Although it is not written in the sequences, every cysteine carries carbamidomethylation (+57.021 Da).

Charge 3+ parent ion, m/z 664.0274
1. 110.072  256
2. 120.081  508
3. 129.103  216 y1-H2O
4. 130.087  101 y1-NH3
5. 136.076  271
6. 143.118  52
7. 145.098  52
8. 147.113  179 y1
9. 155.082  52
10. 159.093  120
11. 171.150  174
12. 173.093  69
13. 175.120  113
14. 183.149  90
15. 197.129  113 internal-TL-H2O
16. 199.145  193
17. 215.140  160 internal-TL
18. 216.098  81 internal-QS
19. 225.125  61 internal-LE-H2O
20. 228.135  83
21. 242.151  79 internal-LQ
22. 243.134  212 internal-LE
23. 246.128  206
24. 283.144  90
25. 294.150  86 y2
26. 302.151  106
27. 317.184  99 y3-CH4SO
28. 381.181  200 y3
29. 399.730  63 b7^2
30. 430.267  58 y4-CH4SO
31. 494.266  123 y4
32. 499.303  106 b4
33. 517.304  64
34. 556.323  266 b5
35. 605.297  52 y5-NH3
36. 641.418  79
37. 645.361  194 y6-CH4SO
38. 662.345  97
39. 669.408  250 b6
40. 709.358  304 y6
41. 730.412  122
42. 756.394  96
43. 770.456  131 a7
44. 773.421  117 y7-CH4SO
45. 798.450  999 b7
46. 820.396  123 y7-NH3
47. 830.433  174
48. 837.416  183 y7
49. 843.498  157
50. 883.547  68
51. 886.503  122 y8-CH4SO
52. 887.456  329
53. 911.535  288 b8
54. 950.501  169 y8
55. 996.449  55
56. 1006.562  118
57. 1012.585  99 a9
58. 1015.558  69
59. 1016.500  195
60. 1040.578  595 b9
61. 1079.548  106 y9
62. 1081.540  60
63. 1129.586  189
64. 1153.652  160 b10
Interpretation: RTLQGLEIELQSQLSM(+15.99)K 50%; or RTIQGLEIELQSQLSM(+15.99)K 50%
Leucine and isoleucine cannot be told apart here.
Measured neutral mass: 1989.060 Da

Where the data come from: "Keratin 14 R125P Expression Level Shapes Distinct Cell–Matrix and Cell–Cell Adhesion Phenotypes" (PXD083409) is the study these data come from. organism=Homo sapiens. Cells grown 72 h, crosslinked with DTBP, lysed in RIPA, cell bodies washed off, adhesion complexes scraped, acetone-precipitated, in-gel trypsin digested; nanoLC-MS/MS (UltiMate 3000, Q Exactive HF, 60 min gradient), Mascot/Scaffold spectral counting. Recorded for this sample: material: integrin adhesion complexes from keratinocytes; time: 72 h culture; extract: DTBP-crosslinked integrin adhesion complex isolation, in-gel trypsin digestion. The digest was prepared with trypsin. The instrument used was Q Exactive HF.